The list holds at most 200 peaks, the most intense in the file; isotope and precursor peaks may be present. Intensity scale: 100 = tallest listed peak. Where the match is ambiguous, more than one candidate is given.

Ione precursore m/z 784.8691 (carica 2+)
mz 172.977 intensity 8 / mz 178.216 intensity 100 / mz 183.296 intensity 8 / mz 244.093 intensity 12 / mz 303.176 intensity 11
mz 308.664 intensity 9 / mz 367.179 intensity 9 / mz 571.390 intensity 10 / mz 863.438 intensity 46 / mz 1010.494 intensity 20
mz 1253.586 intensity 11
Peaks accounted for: y3 +GAR (303.176), y8 (863.438), y9 +F (1010.494), y11 +DQ (1253.586)
Matches:
#1 DSLDQFSSSGK[GG]GAR	probable
Theoretical neutral mass: 1567.7227 Da; Precursor error: +0.6 ppm; Share of listed intensity explained: 36%; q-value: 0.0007; Protein: Pleckstrin homology domain-containing family H member 3 (PLEKHH3, Q7Z736); Protein positions: 127-140; Taxon: Homo sapiens

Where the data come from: The biological material was derived from Homo sapiens. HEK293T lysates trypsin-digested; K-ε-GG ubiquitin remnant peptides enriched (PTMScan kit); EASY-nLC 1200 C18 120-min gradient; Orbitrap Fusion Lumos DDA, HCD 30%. The sample: strain: HEK293T; material: cells; genotype: mysterin RZ finger mutant (H4509A) overexpression; extract: K-ε-GG ubiquitin remnant peptide enrichment. Enzyme: trypsin. The spectra come from Orbitrap Fusion Lumos, and fragmentation was by HCD.